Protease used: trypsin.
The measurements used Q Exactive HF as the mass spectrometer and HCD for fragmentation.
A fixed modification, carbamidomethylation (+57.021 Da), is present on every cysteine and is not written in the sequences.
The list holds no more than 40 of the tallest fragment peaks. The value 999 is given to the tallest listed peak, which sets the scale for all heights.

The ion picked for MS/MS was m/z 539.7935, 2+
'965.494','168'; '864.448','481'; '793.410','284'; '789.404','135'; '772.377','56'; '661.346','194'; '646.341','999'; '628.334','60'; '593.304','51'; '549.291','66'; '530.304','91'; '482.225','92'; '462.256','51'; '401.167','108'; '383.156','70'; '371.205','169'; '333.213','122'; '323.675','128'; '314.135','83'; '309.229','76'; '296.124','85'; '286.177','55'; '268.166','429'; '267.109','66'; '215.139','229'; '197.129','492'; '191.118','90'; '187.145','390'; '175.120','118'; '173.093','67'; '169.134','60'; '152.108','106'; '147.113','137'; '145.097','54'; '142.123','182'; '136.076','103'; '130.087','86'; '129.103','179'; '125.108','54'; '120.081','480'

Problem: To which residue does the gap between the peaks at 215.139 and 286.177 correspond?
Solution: The spacing of 71.038 matches alanine (A), whose residue mass is 71.037.

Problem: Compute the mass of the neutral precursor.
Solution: M = (m/z − 1.00728) × 2 = 1077.572 Da.

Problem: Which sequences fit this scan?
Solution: LTAFPSESVK
Conf.: 99%
Could also be: nothing close

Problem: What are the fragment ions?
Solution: 120.081 = imm F; 129.103 = y1-H2O; 130.087 = y1-NH3; 145.097 = internal-TA-CO; 147.113 = y1; 173.093 = internal-TA; 187.145 = a2; 197.129 = b2-H2O; 215.139 = b2; 268.166 = b3-H2O; 286.177 = b3; 296.124 = internal-PSE-H2O; 314.135 = internal-PSE; 323.675 = y6^2+; 333.213 = y3; 401.167 = internal-PSES; 462.256 = y4; 549.291 = y5; 628.334 = y6-H2O; 646.341 = y6; 793.410 = y7; 864.448 = y8; 965.494 = y9

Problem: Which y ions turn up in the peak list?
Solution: y1, y3, y4, y5, y6, y7, y8 and y9.

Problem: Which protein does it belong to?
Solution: Vascular cell adhesion protein 1 (VCAM1, P19320), residues 605 to 614.